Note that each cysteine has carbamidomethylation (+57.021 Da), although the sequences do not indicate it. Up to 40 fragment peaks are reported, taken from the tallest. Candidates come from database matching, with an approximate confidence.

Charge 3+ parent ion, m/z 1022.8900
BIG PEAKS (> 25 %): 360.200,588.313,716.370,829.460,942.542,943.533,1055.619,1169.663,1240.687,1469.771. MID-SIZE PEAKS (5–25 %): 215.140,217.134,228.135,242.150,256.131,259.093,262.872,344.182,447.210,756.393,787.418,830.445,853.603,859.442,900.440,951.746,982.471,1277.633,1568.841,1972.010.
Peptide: TIEELQNK[+43.0058]ILTATVDNANILLQIDNAR (70%); else [+43.0058]-TIEELQNKILTATVDNANILLQIDNAR (20%)
The site of the modification is ambiguous.
From protein: Keratin, type I cytoskeletal 17 (KRT17, Q04695)
Protein positions: 137-163
Assigned peaks, taking the likeliest candidate: 942.542 y8; 829.460 y7; 716.370 y6; 588.313 y5; 1469.771 y13; 1169.663 y10; 360.200 y3; 1240.687 y11; 1055.619 y9; 215.140 b2; 1568.841 y14; 982.471 b8-17; 259.093 internal EE; 344.182 b3; 242.150 internal LQ; 228.135 internal NI

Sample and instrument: In terms of species, the sample is from Homo sapiens. The sample: method: shotgun proteomics, Q Exactive. Proteins were subjected to digestion with trypsin. Fragmentation method: HCD.